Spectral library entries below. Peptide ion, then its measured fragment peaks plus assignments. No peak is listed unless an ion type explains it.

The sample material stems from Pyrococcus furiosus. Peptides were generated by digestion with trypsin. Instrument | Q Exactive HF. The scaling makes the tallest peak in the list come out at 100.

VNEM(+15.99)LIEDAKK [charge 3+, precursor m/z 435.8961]
<pre>
129.102(100) [y1-H2O]
130.086(11) [y1-NH3]
147.113(15) [y1]
214.120(16) [b2]
275.208(10) [y2]
346.246(15) [y3]
461.269(11) [y4]
572.304(17) [y5-H2O]
590.315(41) [y5]
603.285(7) [b5]
703.393(15) [y6]
</pre>
Est. probability: 0.99

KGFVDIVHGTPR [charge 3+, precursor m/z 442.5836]
<pre>
110.072(100) [imm. H]
120.081(39) [imm. F]
169.098(6) [b2-NH3]
175.119(13) [y1]
255.145(22) [y2-NH3]
272.172(17) [y2]
275.148(8) [y5-H2O++]
296.137(8) [int HGT]
304.165(8) [int GFV]
328.187(8) [int VDI]
333.687(9) [y6++]
362.171(15) [int FVD]
412.231(15) [y4-H2O]
419.192(22) [int GFVD]
430.241(83) [y4]
432.257(8) [b4]
497.278(9) [y9++]
530.261(18) [b5-NH3]
547.287(19) [b5]
550.275(7) [y5-NH3]
567.300(88) [y5]
599.324(7) [y11++]
632.375(5) [a6]
660.375(10) [b6]
666.369(30) [y6]
779.454(10) [y7]
894.482(25) [y8]
993.542(10) [y9]
</pre>
Est. probability: 0.99

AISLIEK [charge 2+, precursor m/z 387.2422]
<pre>
129.102(27) [y1-H2O]
130.086(5) [y1-NH3]
147.113(14) [y1]
157.134(100) [a2]
201.123(25) [int IS]
215.138(3) [int IE-CO]
243.134(4) [int IE]
258.145(26) [y2-H2O]
276.155(21) [y2]
296.197(2) [int ISL-H2O]
314.208(8) [int ISL]
389.239(15) [y3]
443.248(2) [int SLIE]
589.356(30) [y5]
</pre>
Est. probability: 0.90

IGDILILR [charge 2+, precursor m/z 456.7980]
<pre>
143.118(11) [a2]
171.113(17) [b2]
175.119(38) [y1]
227.176(21) [int IL]
286.140(65) [b3]
399.227(9) [b4]
401.285(18) [y3]
514.371(59) [y4]
627.455(77) [y5]
799.505(100) [y7]
</pre>
Est. probability: 0.99